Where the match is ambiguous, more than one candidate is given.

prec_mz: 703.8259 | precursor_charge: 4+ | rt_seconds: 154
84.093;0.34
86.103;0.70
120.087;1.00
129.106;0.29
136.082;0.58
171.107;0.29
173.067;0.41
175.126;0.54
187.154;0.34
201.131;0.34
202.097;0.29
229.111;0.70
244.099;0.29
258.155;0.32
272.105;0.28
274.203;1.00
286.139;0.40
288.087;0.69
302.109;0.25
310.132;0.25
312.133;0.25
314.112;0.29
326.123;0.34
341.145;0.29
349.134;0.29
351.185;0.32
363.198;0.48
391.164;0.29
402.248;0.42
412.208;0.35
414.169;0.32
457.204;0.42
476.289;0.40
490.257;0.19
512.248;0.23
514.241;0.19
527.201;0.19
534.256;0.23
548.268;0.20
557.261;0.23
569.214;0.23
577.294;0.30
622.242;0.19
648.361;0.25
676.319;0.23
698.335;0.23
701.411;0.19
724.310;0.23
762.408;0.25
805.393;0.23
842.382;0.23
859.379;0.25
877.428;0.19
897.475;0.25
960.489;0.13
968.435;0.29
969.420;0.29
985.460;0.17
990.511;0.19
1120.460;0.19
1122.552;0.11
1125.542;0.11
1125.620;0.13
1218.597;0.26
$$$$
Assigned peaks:
mz,ion
288.087,b3
1218.597,y11
648.361,y6
762.408,y7
557.261,b6
877.428,y8
990.511,y9
Peptide call: GDDVAVSNFEFNPMAPMIDNATLSEK 45%; alternatively GDDVAVSNFEFNPMAPMLDNATLSEK 45%
Mass alone cannot separate the I and L versions.
Measured neutral mass: 2811.274 Da

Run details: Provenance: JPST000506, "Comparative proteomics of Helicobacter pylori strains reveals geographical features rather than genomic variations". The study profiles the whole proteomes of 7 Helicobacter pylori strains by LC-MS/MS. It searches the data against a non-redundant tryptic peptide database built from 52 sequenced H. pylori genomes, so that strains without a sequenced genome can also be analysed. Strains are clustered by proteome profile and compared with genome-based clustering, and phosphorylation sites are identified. Recorded for this sample: organism: Helicobacter pylori. The digest was prepared with trypsin.